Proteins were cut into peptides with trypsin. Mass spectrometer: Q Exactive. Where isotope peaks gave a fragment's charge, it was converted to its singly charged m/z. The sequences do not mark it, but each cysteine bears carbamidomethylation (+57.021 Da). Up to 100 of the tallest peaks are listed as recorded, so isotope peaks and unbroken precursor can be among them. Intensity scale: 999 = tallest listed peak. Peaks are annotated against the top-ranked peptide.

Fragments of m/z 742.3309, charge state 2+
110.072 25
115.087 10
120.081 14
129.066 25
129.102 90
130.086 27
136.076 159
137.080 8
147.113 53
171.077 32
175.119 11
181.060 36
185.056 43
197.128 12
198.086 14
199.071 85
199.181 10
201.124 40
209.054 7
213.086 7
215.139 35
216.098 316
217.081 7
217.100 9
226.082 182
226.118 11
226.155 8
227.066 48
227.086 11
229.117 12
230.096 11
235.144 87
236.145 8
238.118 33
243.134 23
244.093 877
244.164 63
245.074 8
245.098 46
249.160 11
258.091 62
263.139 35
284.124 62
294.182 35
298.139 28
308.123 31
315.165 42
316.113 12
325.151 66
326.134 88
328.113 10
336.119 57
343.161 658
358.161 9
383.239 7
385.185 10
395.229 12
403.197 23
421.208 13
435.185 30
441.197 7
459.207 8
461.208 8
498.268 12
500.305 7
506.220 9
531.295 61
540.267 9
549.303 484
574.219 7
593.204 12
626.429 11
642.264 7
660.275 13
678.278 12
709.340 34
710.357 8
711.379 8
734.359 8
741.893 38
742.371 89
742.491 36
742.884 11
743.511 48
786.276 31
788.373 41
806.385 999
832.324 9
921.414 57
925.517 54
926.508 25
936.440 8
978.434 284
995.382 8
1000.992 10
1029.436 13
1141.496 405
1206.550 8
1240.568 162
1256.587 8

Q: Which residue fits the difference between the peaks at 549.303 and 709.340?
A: That is a gap of 160.037, so it matches cysteine (C) with carbamidomethylation (residue mass 160.031).

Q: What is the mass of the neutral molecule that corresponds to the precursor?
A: Result 1482.647 Da; calc: (m/z − 1.00728) × 2.

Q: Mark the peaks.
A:
120.08	imm. F
129.10	y1-H2O
130.09	y1-NH3
136.08	imm. Y
137.08	imm. Y isotope
147.11	y1
201.12	internal EV-CO
213.09	internal DP
216.10	a2
217.10	a2 isotope
226.08	b2-H2O
227.07	b2-NH3
229.12	internal EV
230.10	internal PC-CO
235.14	internal VY-CO
236.15	internal VY-CO isotope
244.09	b2
245.10	b2 isotope
258.09	internal PC
263.14	internal VY
294.18	y2
315.17	a3
325.15	b3-H2O
326.13	b3-NH3
336.12	internal YGD
343.16	b3
395.23	y3
403.20	internal PGTF
435.19	internal VYGD
461.21	y8^2
506.22	b4
531.30	y5-H2O
549.30	y5
678.28	b6
709.34	y6
788.37	y7-H2O
806.39	y7
921.41	y8
978.43	y9
1141.50	y10
1240.57	y11

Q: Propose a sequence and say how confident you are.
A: NEVYGDPCPGTFK
Match confidence: confident, 99%

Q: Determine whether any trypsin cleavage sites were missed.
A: None.